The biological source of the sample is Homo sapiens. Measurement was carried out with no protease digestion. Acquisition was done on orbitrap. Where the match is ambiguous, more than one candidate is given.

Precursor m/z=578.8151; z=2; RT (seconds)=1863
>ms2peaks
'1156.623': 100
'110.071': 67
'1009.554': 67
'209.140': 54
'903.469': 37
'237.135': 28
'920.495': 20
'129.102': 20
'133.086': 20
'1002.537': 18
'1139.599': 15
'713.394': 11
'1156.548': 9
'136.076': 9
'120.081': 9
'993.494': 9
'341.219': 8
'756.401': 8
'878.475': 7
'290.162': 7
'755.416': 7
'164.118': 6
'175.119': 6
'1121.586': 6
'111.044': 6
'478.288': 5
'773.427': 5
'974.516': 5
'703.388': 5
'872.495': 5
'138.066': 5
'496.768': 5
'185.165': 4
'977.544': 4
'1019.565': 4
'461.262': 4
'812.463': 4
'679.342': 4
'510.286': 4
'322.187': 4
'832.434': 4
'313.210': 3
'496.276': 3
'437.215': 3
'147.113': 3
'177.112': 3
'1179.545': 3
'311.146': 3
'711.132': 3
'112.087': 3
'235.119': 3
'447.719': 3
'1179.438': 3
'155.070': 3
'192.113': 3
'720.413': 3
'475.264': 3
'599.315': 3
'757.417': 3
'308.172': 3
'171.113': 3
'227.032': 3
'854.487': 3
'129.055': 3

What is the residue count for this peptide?
The peptide has 9 residues.

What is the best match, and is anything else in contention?
HVAELERRF 99%

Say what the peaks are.
322.187: y2
478.288: y3
720.413: y5
920.495: y7
1019.565: y8
510.286: y8++
237.135: b2
308.172: b3
437.215: b4
679.342: b6
496.276: b8++
461.262: y3-NH3
703.388: y5-NH3
832.434: y6-NH3
903.469: y7-NH3
1002.537: y8-NH3
290.162: b3-H2O
974.516: b8-NH3
209.140: a2
1156.623: parent
171.113: int VA
313.210: int RR
110.071: Imm-H
112.087: Imm-R-NH3
120.081: Imm-F